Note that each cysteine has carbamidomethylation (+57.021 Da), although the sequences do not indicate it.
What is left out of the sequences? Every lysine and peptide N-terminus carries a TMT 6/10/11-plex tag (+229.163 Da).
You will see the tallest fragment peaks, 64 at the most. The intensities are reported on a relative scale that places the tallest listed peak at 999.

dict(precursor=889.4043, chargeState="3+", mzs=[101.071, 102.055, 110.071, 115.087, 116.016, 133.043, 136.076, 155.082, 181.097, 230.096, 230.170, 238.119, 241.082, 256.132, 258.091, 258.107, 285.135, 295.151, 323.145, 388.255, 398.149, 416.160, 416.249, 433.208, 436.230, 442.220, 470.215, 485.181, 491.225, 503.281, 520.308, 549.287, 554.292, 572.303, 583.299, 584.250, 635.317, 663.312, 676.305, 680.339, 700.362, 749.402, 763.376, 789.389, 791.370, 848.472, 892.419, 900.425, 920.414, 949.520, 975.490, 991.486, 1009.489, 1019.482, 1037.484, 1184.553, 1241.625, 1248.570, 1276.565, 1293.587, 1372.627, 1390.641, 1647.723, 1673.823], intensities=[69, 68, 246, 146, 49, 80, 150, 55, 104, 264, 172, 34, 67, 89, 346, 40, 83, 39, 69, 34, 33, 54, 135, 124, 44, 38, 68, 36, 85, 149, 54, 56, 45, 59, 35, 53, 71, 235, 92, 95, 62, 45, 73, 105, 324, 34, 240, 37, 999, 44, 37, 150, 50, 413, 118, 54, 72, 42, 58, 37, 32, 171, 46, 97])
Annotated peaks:
920.414: b5
1019.482: b6
258.091: int. PC
791.370: b4
230.096: int. PC-CO
110.071: immonium H
892.419: a5
663.312: b3
230.170: cleaved tag
1390.641: y14
991.486: a6
503.281: b2
416.249: b1
789.389: y8
676.305: y7
491.225: y4
285.135: int. HF
133.043: immonium C(cam)
763.376: a4
635.317: a3
101.071: immonium Q
323.145: int. GGAH
102.055: y1-H2O
1276.565: b8
155.082: int. PG
416.160: int. CPGT
1647.723: y16
1248.570: a8
258.107: int. QE
1293.587: y13
975.490: y10
388.255: a1
1372.627: y14-H2O
Top hit: WSCQEVPCPGTCSVLGGAHFST
Confidence: 99%
Runners-up: -
Modifications: only the fixed ones | Chemical formula: C111[13C]4H173N30[15N]O36S3 | Monoisotopic mass: 2665.1926 Da | Error: -0.6 ppm | Intensity explained: 71% | Bonds covered: 12 of 21 | Source protein: Mucin-5AC (MUC5AC, P98088) | Termini: one end was not made by the enzyme

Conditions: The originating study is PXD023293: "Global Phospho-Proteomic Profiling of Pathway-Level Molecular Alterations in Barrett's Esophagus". Derived from Homo sapiens. The sample: material: esophageal biopsy; multiplexed: Barrett's esophagus, paired adjacent normal and non-Barrett's control biopsies. Digestion was done with trypsin. The mass spectrometer used for acquisition was Q Exactive HF-X. The software merged each recognised isotope cluster into one peak at charge 1.